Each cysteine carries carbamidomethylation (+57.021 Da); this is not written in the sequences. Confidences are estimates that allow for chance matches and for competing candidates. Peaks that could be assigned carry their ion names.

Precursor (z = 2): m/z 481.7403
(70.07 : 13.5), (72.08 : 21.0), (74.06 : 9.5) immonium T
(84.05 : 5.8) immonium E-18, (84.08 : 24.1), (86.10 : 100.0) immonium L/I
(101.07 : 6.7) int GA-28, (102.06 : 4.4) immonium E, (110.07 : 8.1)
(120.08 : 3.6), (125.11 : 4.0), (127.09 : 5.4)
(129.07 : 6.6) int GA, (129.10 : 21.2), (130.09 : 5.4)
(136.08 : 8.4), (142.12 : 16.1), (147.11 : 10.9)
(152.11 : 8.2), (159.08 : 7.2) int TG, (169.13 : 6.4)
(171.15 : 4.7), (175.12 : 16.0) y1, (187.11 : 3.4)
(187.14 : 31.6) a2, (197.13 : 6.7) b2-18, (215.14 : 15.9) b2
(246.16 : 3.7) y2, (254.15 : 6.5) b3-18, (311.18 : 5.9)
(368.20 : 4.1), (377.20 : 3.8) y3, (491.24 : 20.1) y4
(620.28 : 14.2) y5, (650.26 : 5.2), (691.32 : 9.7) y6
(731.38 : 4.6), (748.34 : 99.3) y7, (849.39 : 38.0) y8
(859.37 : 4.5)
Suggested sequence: LTGAENMAR
Est. probability: 99%
Theoretical neutral mass: 961.4651 Da | Precursor error: +1.0 ppm | Bonds covered: 8 of 8 | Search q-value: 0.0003 | Protein match: Anaerobic glycerol-3-phosphate dehydrogenase subunit B (glpB, A0A7H8UI39) | Residues: 64-72 | Organism: Enterobacter cloacae | Observed mass: 961.466 Da | Order not fixed by the main ion series: none

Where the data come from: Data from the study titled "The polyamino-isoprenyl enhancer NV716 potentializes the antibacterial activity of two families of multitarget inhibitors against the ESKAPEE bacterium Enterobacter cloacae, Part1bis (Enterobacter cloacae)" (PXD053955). Derived from Enterobacter cloacae. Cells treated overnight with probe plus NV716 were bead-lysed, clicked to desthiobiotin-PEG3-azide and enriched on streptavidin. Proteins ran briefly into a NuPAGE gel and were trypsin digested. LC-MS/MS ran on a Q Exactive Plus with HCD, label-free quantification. The sample: strain: ATCC 23355; material: cell lysate; extract: streptavidin enrichment of click-labelled proteins. Digestion of the proteins employed trypsin. The experiment used Q Exactive Plus as its mass spectrometer. Note that fragments of known charge are reported as if singly charged.